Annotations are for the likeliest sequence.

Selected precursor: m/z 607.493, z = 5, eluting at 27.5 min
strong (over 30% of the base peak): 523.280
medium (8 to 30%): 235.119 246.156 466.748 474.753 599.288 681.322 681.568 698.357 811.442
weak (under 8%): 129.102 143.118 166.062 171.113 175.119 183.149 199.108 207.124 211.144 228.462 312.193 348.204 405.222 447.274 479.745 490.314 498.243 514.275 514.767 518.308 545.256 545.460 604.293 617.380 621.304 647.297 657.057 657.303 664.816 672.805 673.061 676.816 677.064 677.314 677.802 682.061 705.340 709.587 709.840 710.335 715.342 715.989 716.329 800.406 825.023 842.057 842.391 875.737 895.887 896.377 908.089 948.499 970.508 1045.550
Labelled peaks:
* 171.113 = a2
* 175.119 = y1
* 199.108 = b2
* 312.193 = b3
* 466.748 = y8++
* 545.256 = y24^5
* 545.460 = y24^5 isotope
* 621.304 = y11++
* 664.816 = y12++
* 715.342 = y13++
* 842.057 = y22+++
* 842.391 = y22+++ isotope
* 875.737 = y23+++
* 908.089 = y24+++
Peptide call: TPLPTVNERDTENHTSHGDGRQEVTSR - strong
Modified residues: none; Formula: C122H197N43O48; Backbone bonds with an ion: 9 of 26; From protein: MAP/microtubule affinity-regulating kinase 3 (MARK3, P27448); Position in protein: 5-31; Order not shown by the fragments: T1-P2, V6-H14, H17-D19, G20-S26
Probable co-eluting peptide: GIPHLVTHDAR (2+, m/z 608.33): y2 246.156, b4 405.222, y4 498.243, b5 518.308, y5 599.288, b6 617.380, y6 698.357, y7 811.442, y8 948.499, b9 970.508, y9 1045.550

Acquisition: Sampled organism(s): Homo sapiens. The sample: strain: HEK-293T; material: nuclear extract; extract: mNeonGreen-Trap immunoprecipitation. Proteolysis: trypsin. MS2 spectra: HCD, acquired on Orbitrap Exploris 480.